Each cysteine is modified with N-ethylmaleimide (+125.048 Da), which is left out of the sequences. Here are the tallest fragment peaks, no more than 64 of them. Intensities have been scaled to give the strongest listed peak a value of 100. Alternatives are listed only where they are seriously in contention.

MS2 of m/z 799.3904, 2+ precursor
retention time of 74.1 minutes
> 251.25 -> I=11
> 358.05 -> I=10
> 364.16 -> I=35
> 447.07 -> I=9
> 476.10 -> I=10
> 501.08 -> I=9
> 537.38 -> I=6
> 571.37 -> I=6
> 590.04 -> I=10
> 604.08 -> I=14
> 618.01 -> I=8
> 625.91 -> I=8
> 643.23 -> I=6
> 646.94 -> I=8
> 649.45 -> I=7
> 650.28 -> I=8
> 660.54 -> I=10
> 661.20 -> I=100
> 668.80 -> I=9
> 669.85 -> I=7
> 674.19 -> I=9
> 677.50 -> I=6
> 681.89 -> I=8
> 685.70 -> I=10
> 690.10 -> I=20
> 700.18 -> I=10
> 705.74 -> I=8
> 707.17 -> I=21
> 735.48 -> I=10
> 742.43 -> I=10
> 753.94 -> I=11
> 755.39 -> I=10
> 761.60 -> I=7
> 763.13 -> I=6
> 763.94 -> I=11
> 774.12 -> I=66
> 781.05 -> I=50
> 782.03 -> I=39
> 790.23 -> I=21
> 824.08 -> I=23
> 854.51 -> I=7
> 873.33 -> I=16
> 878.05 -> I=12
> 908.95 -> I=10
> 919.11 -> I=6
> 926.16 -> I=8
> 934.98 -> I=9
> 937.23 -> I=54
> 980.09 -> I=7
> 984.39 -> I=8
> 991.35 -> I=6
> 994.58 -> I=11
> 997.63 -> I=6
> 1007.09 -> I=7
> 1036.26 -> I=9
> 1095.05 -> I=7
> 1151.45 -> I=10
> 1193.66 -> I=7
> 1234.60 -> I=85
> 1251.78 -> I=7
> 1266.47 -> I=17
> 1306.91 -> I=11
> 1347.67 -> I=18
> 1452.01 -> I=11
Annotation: 447.07 is b4; 476.10 is y4; 604.08 is y5; 643.23 is y6-H2O; 661.20 is y6; 707.17 is b6-H2O; 763.94 is y13(2+); 774.12 is y7; 790.23 is prec-H2O(2+); 824.08 is b7; 873.33 is y8; 937.23 is b8; 994.58 is b9; 1036.26 is y9; 1151.45 is y10; 1266.47 is y11
Proposed peptide: AFLDDYVIGQEEAK
Est. probability: 0.99
Mods: none; Formula: C72H108N16O25; Theoretical neutral mass: 1596.7672 Da; Precursor mass error: -0.6 ppm; Matched intensity: 40%; Bonds covered: 9 of 13; Observed mass: 1596.766 Da

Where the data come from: The proteins had been digested by trypsin. Fragmentation by CID; spectra measured on Orbitrap Fusion Lumos. Expect fragment mass errors of up to 0.5 m/z.